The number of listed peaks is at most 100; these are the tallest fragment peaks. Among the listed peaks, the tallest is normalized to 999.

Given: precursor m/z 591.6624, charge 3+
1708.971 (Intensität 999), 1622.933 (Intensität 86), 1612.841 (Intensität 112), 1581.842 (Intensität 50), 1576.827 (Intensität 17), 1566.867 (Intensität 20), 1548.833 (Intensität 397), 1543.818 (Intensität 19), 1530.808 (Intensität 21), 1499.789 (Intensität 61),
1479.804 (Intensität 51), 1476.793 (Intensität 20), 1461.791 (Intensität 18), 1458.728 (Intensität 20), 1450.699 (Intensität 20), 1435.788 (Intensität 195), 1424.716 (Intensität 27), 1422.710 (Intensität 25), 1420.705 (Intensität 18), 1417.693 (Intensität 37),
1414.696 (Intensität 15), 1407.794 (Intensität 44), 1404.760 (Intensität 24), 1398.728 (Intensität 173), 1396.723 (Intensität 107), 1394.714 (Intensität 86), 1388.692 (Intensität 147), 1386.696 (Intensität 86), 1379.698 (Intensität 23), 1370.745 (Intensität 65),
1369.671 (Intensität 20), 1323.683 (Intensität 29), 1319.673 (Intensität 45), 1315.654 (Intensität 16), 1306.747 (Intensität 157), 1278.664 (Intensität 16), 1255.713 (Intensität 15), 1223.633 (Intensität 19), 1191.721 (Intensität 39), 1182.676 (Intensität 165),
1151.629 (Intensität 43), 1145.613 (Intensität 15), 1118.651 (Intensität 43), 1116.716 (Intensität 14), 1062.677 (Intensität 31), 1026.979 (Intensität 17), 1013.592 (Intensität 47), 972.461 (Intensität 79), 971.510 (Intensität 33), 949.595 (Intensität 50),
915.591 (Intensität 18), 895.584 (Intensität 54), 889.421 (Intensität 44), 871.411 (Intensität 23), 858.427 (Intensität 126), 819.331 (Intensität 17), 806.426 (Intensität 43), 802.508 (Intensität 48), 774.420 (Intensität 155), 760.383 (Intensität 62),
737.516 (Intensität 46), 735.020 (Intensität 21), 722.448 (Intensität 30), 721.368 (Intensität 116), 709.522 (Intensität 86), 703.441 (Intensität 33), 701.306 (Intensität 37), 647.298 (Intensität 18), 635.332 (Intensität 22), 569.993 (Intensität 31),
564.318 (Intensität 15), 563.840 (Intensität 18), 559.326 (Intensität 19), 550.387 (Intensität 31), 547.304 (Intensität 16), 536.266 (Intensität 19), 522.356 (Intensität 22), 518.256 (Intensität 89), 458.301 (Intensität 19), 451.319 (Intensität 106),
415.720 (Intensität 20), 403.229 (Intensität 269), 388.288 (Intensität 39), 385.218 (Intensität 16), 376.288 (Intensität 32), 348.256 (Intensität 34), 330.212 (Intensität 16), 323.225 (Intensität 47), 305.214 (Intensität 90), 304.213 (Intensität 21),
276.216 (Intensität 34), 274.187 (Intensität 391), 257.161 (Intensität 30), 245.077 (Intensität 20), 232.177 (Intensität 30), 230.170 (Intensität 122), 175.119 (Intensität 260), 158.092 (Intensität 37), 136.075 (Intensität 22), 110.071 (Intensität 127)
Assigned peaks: 175.119 (y1+ +R), 274.187 (y2+ +V), 403.229 (y3+ +E), 518.256 (y4+ +D), 647.298 (y5+ +E), 760.383 (y6+ +L), 889.421 (y7+ +E), 737.516 (b1+ +[+304.2071]-K[+304.2071]), 1013.592 (b3+ +M[+15.9949]E), 563.840 (b4++ +L), 1255.713 (b5+ +E), 1370.745 (b6+ +D), 1499.789 (b7+ +E), 158.092 (y1-NH3+), 257.161 (y2-NH3+), 385.218 (y3-H2O+), 871.411 (y7-H2O+), 972.461 (y8-CH4SO+), 949.595 (b3-CH4SO+), 1062.677 (b4-CH4SO+), 1191.721 (b5-CH4SO+), 1306.747 (b6-CH4SO+), 1435.788 (b7-CH4SO+), 1581.842 (b8-NH3+), 709.522 (a1+), 305.214 (whole tag)
Likeliest peptide: [+304.2071]-K[+304.2071]M[+15.9949]ELEDEVR
Confidence: secure
Other candidates: none close
Mods: a TMTpro tag on the N-terminus, a TMTpro tag on K1 and oxidation on M2; Molecular formula: C63[13C]14H131N15[15N]4O25S; Calculated mass: 1771.9635 Da; Mass error: +1.0 ppm; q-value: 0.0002; Protein: Apolipoprotein B-100 (Apob, E9Q414); Position in protein: 533-541; Taxon: Mus musculus; Observed mass: 1771.965 Da; Order taken from the database: none

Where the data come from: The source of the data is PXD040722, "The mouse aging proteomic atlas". The sample was taken from Mus musculus. Protease used: trypsin. Analysis was carried out on Orbitrap Fusion Lumos.